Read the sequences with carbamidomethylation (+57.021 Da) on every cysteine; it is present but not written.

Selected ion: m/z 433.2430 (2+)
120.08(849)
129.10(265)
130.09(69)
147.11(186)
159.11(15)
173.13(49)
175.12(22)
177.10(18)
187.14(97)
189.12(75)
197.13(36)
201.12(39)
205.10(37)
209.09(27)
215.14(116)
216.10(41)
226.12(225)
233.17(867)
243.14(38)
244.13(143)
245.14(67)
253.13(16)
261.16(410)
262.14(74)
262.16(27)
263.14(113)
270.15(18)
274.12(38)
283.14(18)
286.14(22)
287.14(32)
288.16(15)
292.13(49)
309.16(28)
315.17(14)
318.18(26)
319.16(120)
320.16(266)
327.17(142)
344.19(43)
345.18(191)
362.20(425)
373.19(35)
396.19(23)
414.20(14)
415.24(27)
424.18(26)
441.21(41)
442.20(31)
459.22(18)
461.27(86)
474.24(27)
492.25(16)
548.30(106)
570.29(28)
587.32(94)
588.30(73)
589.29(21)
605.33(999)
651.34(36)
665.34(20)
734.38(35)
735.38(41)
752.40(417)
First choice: LFGSVTNK [0.99]
Calculated monoisotopic mass: 864.4705 Da
Matched intensity: 74%
Bond coverage: 7 of 7
Observed mass: 864.471 Da
Peak assignments: 120.08 [F immonium]; 129.10 [y1-H2O+]; 130.09 [y1-NH3+]; 147.11 [y1+]; 173.13 [internal VT-CO]; 177.10 [internal FG-CO]; 201.12 [internal VT]; 205.10 [internal FG]; 216.10 [internal TN]; 233.17 [a2+]; 244.13 [y2-NH3+]; 261.16 [b2+]; 270.15 [internal SVT-H2O]; 274.12 [internal FGS-H2O]; 288.16 [internal SVT]; 292.13 [internal FGS]; 315.17 [internal VTN]; 318.18 [b3+]; 344.19 [y3-H2O+]; 345.18 [y3-NH3+]; 362.20 [y3+]; 461.27 [y4+]; 548.30 [y5+]; 587.32 [b6-H2O+]; 588.30 [y6-NH3+]; 605.33 [b6+]; 734.38 [y7-H2O+]; 752.40 [y7+]

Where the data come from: Material from Moorella thermoacetica ATCC 39073 was analysed. Sample conditions: strain: ATCC 39073. The proteins had been digested by trypsin. Acquisition: HCD on Orbitrap Fusion Lumos.